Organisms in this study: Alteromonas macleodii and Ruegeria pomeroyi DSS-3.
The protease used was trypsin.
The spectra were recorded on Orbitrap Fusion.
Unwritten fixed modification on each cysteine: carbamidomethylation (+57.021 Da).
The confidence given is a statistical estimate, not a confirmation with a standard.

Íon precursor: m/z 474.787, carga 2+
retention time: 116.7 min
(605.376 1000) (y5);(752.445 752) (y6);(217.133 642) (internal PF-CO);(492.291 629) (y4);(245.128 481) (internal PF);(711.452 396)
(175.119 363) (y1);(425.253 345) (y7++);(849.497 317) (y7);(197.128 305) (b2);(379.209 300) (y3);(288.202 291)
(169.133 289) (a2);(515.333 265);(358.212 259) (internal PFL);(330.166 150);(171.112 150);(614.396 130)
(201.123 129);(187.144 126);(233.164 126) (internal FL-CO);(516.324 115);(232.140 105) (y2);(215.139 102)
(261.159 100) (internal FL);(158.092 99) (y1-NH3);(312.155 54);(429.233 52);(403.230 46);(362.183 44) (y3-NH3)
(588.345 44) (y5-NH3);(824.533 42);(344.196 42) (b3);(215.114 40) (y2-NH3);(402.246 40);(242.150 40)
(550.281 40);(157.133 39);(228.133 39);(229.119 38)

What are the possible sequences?
VPFLLFGR (99%)
Apparently also in the isolation window: AVVTLDLPVIQVR, charge 3, m/z 474.96; its peaks: b2 171.112, y3 402.246, y4 515.333, y5 614.396, y6 711.452, y7 824.533